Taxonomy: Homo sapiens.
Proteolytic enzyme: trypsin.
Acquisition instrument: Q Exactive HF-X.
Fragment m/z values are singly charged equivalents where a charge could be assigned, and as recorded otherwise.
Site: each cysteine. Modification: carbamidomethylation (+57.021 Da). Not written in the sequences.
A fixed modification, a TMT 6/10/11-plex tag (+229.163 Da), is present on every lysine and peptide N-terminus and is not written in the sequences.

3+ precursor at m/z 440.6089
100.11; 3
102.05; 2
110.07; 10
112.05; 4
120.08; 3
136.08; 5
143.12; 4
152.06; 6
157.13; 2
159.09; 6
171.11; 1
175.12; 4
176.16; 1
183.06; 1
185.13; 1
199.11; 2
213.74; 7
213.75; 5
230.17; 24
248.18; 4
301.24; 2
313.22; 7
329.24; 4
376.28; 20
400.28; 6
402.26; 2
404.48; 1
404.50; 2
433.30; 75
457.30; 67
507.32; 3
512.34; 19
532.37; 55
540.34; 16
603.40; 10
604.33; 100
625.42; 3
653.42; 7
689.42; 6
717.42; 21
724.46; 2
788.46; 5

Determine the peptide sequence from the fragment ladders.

With a charge of 3+, the precursor at m/z 440.6089 amounts to 1318.805 Da as a neutral molecule.

Start at 19.018 (water plus a proton) and follow the y series from the C-terminus:
y1 376.28: +357.26 = K(+229.16)
y2 433.30: +57.02 = G
y3 532.37: +99.07 = V
y4 603.40: +71.03 = A
From the last y ion to the intact peptide (MH+): 716.41 = residues left unassigned

Stepping through the b ions from the N-terminus, beginning from a proton (1.007):
b1 329.24: +328.23 = V with the terminal +229.16
b2 400.28: +71.04 = A
b3 457.30: +57.02 = G
b4 604.33: +147.03 = M(+15.99)
b5 717.42: +113.09 = L/I
b6 788.46: +71.04 = A
Interval from the last b ion to the full peptide (MH+ less H2O): 513.34 = a gap, perhaps K(+229.16) + R

We match the spectrum to VAGM[+15.9949]LAVGK, calculated mass 1318.805 Da. The steps do not tell L from I, so the letters chosen there are not shown by the ladders.

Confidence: very strong, 99%
Assignments:
376.28: y1 +K
433.30: y2 +G
532.37: y3 +V
603.40: y4 +A
329.24: b1 +V
400.28: b2 +A
457.30: b3 +G
604.33: b4 +M[+15.9949]
717.42: b5 +L
788.46: b6 +A
540.34: b4-CH4SO
653.42: b5-CH4SO
724.46: b6-CH4SO
301.24: a1
689.42: a5
143.12: int(AV-CO)
157.13: int(LA-CO)
171.11: int(AV)
185.13: int(LA)
230.17: intact tag